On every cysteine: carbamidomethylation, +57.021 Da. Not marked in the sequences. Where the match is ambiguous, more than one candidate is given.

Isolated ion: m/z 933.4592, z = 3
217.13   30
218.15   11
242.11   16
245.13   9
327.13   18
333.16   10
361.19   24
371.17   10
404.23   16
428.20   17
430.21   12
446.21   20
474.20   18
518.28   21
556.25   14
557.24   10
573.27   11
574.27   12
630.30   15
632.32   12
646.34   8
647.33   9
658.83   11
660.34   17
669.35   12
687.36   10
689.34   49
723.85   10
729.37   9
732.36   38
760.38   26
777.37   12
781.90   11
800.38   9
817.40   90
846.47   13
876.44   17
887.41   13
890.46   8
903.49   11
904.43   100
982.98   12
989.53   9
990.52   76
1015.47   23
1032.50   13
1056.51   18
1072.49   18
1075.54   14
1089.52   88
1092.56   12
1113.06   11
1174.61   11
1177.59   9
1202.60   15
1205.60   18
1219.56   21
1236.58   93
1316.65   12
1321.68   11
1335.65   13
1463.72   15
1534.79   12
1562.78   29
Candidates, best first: {"SGPFGQLFRPDNFVFGQSGAGNNWAK": 0.50, "SGPFGQIFRPDNFVFGQSGAGNNWAK": 0.50}
The I/L forms fit the peaks equally well.
Explained peaks (first sequence):
- 218.15: y2
- 404.23: y3
- 518.28: y4
- 632.32: y5
- 689.34: y6
- 760.38: y7
- 817.40: y8
- 904.43: y9
- 1032.50: y10
- 1089.52: y11
- 1236.58: y12
- 1335.65: y13
- 982.98: y18^2
- 1056.51: y19^2
- 1113.06: y20^2
- 1205.60: y22^2
- 242.11: b3
- 446.21: b5
- 574.27: b6
- 990.52: b9
- 1202.60: b11
- 1316.65: b12
- 658.83: b12^2
- 1463.72: b13
- 732.36: b13^2
- 1562.78: b14
- 781.90: b14^2
- 800.38: y8-17
- 887.41: y9-17
- 1015.47: y10-17
- 1072.49: y11-17
- 1219.56: y12-17
- 371.17: b4-18
- 428.20: b5-18
- 556.25: b6-18
- 557.24: b6-17
- 723.85: b13-17^2
- 1174.61: a11
- 1534.79: a14
- 217.13: PF-28 internal
- 245.13: PF internal
- 327.13: PDN internal
- 333.16: FGQ internal
- 361.19: NFV internal
- 430.21: PFGQ internal
- 474.20: PDNF internal
- 573.27: PDNFV internal

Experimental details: The study's record names Ixodes scapularis and Oryctolagus cuniculus. Experimental condition: extract: urea protein extract, trypsin digest. Digestion protease: trypsin. The experiment used Q Exactive HF as its mass spectrometer.